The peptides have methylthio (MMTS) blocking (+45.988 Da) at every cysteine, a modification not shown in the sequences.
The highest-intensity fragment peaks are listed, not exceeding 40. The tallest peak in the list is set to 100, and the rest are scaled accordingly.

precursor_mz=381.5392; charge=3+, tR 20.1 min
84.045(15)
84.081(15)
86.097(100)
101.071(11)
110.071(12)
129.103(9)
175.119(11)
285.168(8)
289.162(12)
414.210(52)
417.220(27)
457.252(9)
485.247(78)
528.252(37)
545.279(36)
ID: RQEAIQQNR
Confidence in the match: 99%
Chemical formula: C45H79N19O16
Precursor mass error: +0.5 ppm
Backbone bonds with an ion: 7 of 8
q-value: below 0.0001
Protein's organism: Saccharomyces cerevisiae
Observed mass: 1141.596 Da
Matched peaks:
* 175.119 = y1
* 289.162 = y2
* 417.220 = y3
* 545.279 = y4
* 285.168 = b2
* 414.210 = b3
* 485.247 = b4
* 528.252 = y4-NH3
* 457.252 = a4
* 84.045 = imm. E-H2O
* 86.097 = imm. L/I
* 101.071 = imm. Q

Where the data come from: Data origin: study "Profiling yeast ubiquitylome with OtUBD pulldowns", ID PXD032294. The sample under study is from Saccharomyces cerevisiae. Cleavage enzyme: trypsin. The spectra were recorded on Q Exactive.